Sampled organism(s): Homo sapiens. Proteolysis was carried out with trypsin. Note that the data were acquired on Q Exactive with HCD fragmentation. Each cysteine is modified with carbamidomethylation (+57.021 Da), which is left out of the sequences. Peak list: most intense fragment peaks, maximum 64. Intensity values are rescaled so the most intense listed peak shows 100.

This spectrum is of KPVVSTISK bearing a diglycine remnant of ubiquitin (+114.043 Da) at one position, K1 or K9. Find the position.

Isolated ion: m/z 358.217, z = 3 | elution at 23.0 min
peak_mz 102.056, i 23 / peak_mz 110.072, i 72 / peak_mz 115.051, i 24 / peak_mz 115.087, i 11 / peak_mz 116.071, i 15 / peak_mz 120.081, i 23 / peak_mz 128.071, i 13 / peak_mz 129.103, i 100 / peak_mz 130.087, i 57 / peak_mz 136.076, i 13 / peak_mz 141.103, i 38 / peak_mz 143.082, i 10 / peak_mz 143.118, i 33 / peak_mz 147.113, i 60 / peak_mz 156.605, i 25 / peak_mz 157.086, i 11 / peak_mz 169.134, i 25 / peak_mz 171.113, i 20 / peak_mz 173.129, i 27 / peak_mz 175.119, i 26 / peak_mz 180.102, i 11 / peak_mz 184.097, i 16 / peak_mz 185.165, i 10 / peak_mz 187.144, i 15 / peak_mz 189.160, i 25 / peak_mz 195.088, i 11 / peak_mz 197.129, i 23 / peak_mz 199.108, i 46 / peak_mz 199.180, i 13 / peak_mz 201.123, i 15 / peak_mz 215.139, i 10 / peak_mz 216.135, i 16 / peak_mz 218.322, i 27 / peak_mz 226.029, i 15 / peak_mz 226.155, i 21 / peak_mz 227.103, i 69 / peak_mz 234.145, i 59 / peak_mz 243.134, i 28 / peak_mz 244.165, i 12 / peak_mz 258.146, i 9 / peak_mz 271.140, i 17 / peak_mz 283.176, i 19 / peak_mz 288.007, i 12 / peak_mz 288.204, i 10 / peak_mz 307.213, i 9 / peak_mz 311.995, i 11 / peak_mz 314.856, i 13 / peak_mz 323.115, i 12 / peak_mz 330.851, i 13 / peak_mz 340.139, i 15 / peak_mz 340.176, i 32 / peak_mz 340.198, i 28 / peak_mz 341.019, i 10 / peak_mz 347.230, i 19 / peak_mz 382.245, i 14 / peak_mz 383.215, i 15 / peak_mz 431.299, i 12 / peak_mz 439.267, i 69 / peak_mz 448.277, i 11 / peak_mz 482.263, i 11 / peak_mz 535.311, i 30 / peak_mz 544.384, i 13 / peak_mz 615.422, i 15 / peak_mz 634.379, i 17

Evidence: y(1) at 147.113, y(2) at 234.145 and b(3) at 439.267. Fits K1. Does not fit K9. The site is K1, and the peptide is written K(gg)PVVSTISK.

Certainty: 99%
Assigned peaks: 129.103 [y(1)-H2O], 130.087 [y(1)-NH3], 147.113 [y(1)], 216.135 [y(2)-H2O], 234.145 [y(2)], 340.198 [b(2)], 347.230 [y(3)], 439.267 [b(3)], 448.277 [y(4)], 535.311 [y(5)], 634.379 [y(6)]